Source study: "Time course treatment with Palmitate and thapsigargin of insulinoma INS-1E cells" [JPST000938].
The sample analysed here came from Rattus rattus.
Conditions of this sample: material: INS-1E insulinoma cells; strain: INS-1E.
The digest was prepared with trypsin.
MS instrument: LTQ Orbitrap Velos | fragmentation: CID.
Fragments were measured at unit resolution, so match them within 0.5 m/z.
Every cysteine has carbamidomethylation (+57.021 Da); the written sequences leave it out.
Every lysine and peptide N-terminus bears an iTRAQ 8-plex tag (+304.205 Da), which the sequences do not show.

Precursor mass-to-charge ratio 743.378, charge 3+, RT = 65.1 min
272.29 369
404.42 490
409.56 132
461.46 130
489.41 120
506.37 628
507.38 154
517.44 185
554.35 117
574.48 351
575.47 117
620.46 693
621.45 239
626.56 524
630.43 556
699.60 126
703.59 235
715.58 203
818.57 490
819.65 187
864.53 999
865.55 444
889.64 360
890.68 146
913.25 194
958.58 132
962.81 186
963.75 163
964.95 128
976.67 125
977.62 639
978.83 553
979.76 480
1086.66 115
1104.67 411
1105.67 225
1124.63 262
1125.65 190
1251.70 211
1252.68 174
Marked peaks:
y2 +PR	272.29
y4 +PH	506.37
y5 +N	620.46
y7 +ED	864.53
y8 +I	977.62
y9 +F	1124.63
y16++	913.25
b1 +V	404.42
b2 +G	461.46
b3 +I	574.48
b4 +E	703.59
b5 +D	818.57
b6 +A	889.64
b7 +S	976.67
b8 +Q	1104.67
b9 +F	1251.70
b9++	626.56
b7-H2O	958.58
b8-H2O	1086.66
y8++ or y4-NH3	489.41
y4 13C	507.38
b3 13C	575.47
y5 13C	621.45
b5 13C	819.65
y7 13C	865.55
b6 13C	890.68
b8 13C	1105.67
y9 13C	1125.65
Rank 1: VGIEDASQFIEDNPHPR
Match confidence: very high
Modifications: only the fixed ones
Elemental formula: C90[13C]7H150N27[15N]O32
Precursor neutral mass: 2227.112 Da
Order not fixed by the main ion series: E11-D12, P14-H15, P16-R17